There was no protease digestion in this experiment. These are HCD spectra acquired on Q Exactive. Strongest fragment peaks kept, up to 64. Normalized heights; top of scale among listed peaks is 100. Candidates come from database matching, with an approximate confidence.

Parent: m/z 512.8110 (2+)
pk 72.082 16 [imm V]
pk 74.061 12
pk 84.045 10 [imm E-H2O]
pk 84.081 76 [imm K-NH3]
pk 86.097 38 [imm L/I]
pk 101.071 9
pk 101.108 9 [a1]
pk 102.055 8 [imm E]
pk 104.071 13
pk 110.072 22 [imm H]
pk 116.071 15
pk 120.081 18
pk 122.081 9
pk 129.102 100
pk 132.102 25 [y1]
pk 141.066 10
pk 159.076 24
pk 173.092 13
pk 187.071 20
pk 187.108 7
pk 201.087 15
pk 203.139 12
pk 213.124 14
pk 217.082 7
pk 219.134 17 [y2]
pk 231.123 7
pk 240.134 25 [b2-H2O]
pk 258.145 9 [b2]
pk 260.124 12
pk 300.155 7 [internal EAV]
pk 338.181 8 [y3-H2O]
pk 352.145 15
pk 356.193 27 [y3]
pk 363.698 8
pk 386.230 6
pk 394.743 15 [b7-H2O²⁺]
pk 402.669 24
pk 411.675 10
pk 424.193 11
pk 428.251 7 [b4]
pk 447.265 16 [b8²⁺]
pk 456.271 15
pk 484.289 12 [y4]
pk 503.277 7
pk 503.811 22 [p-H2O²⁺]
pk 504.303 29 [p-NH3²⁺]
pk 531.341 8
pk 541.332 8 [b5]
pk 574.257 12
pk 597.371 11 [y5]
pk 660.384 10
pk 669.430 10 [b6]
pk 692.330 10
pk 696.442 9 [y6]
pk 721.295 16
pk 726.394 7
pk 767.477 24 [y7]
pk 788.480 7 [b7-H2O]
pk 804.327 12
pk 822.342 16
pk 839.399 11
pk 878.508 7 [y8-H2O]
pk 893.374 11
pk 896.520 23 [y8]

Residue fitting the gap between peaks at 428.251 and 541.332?
The gap equals 113.081 and corresponds to leucine or isoleucine (L/I), which has a residue mass of 113.084.

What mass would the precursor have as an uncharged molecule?
Neutral mass = 2 × (m/z − 1.00728) = 1023.607 Da.

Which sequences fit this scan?
KEAVIKHSL
ID confidence: secure
Also possible: none